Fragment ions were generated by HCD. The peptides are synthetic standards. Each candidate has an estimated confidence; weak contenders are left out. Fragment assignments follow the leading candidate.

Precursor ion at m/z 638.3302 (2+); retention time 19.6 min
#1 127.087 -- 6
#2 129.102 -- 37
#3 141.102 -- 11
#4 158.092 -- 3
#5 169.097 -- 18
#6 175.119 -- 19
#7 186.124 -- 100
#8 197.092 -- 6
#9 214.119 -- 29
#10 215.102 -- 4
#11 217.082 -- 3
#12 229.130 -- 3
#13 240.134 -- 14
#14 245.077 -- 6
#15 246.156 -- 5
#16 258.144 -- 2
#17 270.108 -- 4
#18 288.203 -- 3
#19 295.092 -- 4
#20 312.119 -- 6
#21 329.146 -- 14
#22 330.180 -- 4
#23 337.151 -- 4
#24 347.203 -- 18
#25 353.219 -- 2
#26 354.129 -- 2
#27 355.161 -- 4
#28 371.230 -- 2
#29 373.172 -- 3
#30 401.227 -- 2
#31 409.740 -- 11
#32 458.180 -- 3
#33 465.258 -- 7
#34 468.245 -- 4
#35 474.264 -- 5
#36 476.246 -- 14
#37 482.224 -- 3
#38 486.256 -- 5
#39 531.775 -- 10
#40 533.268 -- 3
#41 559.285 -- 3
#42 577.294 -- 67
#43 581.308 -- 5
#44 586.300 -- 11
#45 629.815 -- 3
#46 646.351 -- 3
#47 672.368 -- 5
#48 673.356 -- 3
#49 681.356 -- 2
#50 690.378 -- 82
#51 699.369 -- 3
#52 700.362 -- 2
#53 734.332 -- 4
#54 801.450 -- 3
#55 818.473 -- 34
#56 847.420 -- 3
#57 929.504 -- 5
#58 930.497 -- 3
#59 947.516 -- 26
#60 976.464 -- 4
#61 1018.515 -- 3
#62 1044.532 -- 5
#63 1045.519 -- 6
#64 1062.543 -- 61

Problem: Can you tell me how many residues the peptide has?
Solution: The peptide is 11 residues long.

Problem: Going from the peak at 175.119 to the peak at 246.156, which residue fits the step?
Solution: The residue mass of alanine (A) is 71.037, which matches the gap of 71.037.

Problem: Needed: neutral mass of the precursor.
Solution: First m/z − 1.00728, then × 2: 1274.646 Da.

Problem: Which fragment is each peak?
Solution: 175.119 = y1+; 246.156 = y2+; 347.203 = y3+; 476.246 = y4+; 577.294 = y5+; 690.378 = y6+; 818.473 = y7+; 409.740 = y7++; 947.516 = y8+; 474.264 = y8++; 1062.543 = y9+; 531.775 = y9++; 581.308 = y10++; 214.119 = b2+; 329.146 = b3+; 699.369 = b6+; 158.092 = y1-NH3+; 229.130 = y2-NH3+; 330.180 = y3-NH3+; 559.285 = y5-H2O+; 672.368 = y6-H2O+; 673.356 = y6-NH3+; 801.450 = y7-NH3+; 401.227 = y7-NH3++; 929.504 = y8-H2O+; 930.497 = y8-NH3+; 465.258 = y8-H2O++; 1044.532 = y9-H2O+; 1045.519 = y9-NH3+; 197.092 = b2-NH3+; 312.119 = b3-NH3+; 681.356 = b6-H2O+; 186.124 = a2+; 629.815 = prec-NH3++; 215.102 = internal VD; 217.082 = internal DE-CO; 240.134 = internal EK-H2O; 245.077 = internal DE; 258.144 = internal EK; 353.219 = internal EKL-H2O; 355.161 = internal DEK-H2O; 371.230 = internal EKL; 373.172 = internal DEK; 486.256 = internal DEKL

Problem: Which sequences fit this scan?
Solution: NVDEKLTETAR
Match probability: 99%

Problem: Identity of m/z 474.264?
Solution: Peak at m/z 474.264, assigned y8++: the last 8 residues (EKLTETAR), charge 2+.